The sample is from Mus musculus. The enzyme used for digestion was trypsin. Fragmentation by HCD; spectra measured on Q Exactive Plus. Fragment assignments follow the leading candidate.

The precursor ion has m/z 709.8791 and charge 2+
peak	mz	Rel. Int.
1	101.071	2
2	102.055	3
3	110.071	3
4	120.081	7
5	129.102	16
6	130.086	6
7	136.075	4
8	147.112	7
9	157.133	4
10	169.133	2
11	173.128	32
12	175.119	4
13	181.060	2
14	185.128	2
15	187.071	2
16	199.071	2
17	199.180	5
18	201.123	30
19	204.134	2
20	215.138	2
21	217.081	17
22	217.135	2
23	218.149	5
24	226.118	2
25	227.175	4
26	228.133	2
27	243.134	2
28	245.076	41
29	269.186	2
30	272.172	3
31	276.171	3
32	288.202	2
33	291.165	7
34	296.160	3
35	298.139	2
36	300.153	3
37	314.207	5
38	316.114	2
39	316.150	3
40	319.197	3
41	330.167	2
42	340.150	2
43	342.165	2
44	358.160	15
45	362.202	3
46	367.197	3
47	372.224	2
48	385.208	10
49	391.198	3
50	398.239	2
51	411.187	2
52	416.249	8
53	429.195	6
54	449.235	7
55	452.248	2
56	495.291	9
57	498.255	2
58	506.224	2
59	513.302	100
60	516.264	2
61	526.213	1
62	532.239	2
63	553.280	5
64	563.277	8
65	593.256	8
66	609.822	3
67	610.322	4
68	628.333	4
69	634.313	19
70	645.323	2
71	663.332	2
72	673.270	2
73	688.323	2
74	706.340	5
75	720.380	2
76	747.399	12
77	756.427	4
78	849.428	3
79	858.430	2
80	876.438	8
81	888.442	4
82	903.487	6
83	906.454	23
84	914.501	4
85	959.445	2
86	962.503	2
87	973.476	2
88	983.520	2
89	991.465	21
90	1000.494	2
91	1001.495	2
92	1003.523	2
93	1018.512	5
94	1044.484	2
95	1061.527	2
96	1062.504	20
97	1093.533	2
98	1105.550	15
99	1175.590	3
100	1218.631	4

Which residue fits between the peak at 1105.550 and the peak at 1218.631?
The spacing comes out at 113.081. That corresponds to leucine or isoleucine (L/I), residue mass 113.084.

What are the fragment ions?
147.112 → y1 +K
218.149 → y2 +A
319.197 → y3 +T
416.249 → y4 +P
513.302 → y5 +P
628.333 → y6 +D
756.427 → y7 +K
903.487 → y8 +F
452.248 → y8++
1018.512 → y9 +D
1105.550 → y10 +S
553.280 → y10++
1218.631 → y11 +I
609.822 → y11++
201.123 → b2 +SL
314.207 → b3 +I
516.264 → b5 +SD
663.332 → b6 +F
906.454 → b8 +KD
129.102 → y1-H2O
130.086 → y1-NH3
398.239 → y4-H2O
495.291 → y5-H2O
610.322 → y6-H2O
1001.495 → y9-NH3
498.255 → b5-H2O
645.323 → b6-H2O
888.442 → b8-H2O
173.128 → a2
199.180 → internal LI-CO
227.175 → internal LI
276.171 → internal FK
296.160 → internal PPT
298.139 → internal ISD-H2O
316.150 → internal ISD
367.197 → internal PPTA
391.198 → internal DFK
411.187 → internal DPPT
506.224 → internal DFKD
120.081 → imm. F

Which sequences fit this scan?
SLISDFKDPPTAK
Posterior probability: 99%

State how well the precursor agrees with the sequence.
Error in ppm: -1.2 (calculated m/z 709.8799).

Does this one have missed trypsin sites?
Missed cleavage count: 1; located after K7.

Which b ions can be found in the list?
b2, b3, b5, b6 and b8.

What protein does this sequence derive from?
Syntaxin-binding protein 1 (Stxbp1, O08599), residues 86 to 98.